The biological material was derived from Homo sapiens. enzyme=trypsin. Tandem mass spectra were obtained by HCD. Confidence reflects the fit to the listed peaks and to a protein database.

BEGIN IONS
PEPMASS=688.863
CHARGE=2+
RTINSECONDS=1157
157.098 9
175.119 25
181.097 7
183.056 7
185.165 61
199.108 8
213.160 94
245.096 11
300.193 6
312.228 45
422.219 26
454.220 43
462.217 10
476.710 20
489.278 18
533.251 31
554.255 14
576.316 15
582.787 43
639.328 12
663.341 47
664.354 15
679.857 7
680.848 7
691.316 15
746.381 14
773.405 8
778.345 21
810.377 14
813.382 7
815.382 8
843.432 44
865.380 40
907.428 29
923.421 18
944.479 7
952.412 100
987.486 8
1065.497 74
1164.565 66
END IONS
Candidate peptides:
  VIVLSSSHSYQ[Deamidated]R, firm
Chemical formula: C60H97N17O20
Backbone bonds with an ion: 9 of 11
Organism: Homo sapiens
Measured neutral mass: 1375.711 Da
Peak assignments: 952.412 = y8, 213.160 = b2, 1065.497 = y9, 1164.565 = y10, 185.165 = a2, 312.228 = b3, 582.787 = y10^2, 865.380 = y7, 533.251 = y9^2, 175.119 = y1, 778.345 = y6, 476.710 = y8^2, 691.316 = y5, 554.255 = y4, 639.328 = y11^2, 679.857 = precursor-18^2, 300.193 = internal VLS